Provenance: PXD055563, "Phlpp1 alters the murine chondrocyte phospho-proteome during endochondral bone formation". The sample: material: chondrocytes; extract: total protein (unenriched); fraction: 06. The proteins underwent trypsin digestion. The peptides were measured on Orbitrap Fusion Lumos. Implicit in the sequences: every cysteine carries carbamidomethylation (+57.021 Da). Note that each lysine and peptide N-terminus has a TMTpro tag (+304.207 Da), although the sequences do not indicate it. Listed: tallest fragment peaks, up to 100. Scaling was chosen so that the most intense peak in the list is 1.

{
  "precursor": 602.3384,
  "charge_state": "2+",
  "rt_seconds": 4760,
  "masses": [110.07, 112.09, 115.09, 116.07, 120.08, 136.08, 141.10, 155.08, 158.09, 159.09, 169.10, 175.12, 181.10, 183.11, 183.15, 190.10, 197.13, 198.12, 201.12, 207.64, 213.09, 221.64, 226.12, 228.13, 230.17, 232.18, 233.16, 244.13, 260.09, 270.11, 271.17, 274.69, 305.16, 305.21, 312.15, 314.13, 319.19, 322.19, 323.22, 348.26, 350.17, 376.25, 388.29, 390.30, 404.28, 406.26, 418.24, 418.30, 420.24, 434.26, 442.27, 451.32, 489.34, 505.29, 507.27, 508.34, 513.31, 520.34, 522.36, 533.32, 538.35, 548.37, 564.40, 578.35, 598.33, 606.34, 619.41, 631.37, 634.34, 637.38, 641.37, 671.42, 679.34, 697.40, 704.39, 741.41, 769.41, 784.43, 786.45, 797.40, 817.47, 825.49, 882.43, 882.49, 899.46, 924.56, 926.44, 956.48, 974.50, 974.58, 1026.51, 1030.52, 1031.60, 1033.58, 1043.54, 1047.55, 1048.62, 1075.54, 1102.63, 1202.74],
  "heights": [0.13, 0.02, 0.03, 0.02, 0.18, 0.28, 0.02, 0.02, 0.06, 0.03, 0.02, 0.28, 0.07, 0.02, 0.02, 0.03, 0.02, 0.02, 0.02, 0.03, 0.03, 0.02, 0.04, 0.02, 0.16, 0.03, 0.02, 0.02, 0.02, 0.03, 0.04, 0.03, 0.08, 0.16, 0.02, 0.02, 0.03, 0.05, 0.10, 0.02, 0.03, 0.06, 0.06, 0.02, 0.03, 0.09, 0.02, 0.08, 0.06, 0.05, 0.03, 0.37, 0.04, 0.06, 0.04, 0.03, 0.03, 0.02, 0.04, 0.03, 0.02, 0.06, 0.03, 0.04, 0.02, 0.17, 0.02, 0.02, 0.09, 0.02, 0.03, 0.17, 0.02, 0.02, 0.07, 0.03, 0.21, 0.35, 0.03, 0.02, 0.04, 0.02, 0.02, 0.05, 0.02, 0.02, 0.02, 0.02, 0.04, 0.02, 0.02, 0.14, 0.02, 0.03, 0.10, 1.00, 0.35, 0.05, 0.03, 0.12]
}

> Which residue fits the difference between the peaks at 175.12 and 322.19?
For a gap of 147.07, the match is phenylalanine (F), with residue mass 147.07.

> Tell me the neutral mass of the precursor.
(m/z − 1.00728) × 2 = 1202.662 Da.

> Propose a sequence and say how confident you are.
1. DSVYIFR (0.99)

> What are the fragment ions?
- y1, 175.12
- y2, 322.19
- y4, 598.33
- y5, 697.40
- y6, 784.43
- b1, 420.24
- b2, 507.27
- b3, 606.34
- b4, 769.41
- b5, 882.49
- y1-NH3, 158.09
- y2-NH3, 305.16
- y3-NH3, 418.24
- a3, 578.35
- a4, 741.41
- internal-SVY, 350.17
- Imm-R-NH3, 112.09
- Imm-F, 120.08
- Imm-Y, 136.08
- intact tag, 305.21

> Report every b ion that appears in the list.
b1, b2, b3, b4 and b5.